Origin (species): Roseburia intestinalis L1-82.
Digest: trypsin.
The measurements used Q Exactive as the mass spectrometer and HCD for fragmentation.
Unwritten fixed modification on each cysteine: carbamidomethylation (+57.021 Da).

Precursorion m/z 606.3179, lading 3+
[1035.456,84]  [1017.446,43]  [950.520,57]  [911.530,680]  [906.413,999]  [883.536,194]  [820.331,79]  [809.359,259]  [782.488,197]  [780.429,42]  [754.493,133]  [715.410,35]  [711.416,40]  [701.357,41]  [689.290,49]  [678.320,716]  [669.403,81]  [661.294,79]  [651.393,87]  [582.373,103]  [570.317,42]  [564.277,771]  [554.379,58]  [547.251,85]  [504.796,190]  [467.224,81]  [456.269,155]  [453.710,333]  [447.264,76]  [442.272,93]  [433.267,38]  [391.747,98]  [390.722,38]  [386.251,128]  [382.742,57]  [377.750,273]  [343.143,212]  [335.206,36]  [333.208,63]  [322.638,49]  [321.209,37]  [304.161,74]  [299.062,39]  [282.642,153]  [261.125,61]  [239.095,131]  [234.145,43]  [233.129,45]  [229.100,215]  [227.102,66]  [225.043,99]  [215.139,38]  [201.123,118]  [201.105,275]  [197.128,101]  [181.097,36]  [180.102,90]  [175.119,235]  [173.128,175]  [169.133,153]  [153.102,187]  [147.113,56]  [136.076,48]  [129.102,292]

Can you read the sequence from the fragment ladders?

With m/z 606.3179 and charge 3+, the precursor has a neutral mass of 1815.932 Da.

y ions, from the C-terminus, starting at water plus a proton (19.018):
y1 175.119: +156.101 = R
y2 304.161: +129.042 = E
y3 467.224: +163.063 = Y
y4 564.277: +97.053 = P
y5 678.320: +114.043 = N
y6 809.359: +131.039 = M
y7 906.413: +97.054 = P
y8 1035.456: +129.043 = E
Between the last y ion and the whole peptide (MH+): 781.48 = a gap (residues unknown)

In the b series, reading runs from the N-terminus and begins at a proton (1.007):
b(n) 386.251: +385.244 = a gap (residues unknown)
b(n) 582.373: +196.122 = a gap, perhaps P + V
b(n) 669.403: +87.030 = S
b(n) 782.488: +113.085 = L/I
b(n) 911.530: +129.042 = E

The steps fix {385.244}{196.122}SLEPMNPYER, where a mass stands for residues that they leave open. Read L as L or I.

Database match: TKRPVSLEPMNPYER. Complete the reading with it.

The gap of 385.244 is TKR, calculated 385.244.
The gap of 196.122 is PV, calculated 196.121.
Peptide mass: 1815.930 Da (calculated).

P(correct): 0.99
Ions assigned: {"imm Y": 136.076, "internal PV-CO": 169.133, "internal SL-CO": 173.128, "y1+": 175.119, "internal PV": 197.128, "internal PM-CO": 201.105, "internal SL": 201.123, "internal EP": 227.102, "internal PM": 229.100, "internal PY-CO": 233.129, "internal PY": 261.125, "y4++": 282.642, "y2+": 304.161, "b6++": 335.206, "internal PMN": 343.143, "b7-H2O++": 382.742, "b3+": 386.251, "b7++": 391.747, "b8-H2O++": 447.264, "y7++": 453.710, "b8++": 456.269, "y3+": 467.224, "b9++": 504.796, "y4-NH3+": 547.251, "a5+": 554.379, "y4+": 564.277, "b10++": 570.317, "b5+": 582.373, "b6-H2O+": 651.393, "y5-NH3+": 661.294, "b6+": 669.403, "y5+": 678.320, "a7+": 754.493, "b7+": 782.488, "y6+": 809.359, "a8+": 883.536, "y7+": 906.413, "b8+": 911.530, "y8-H2O+": 1017.446, "y8+": 1035.456}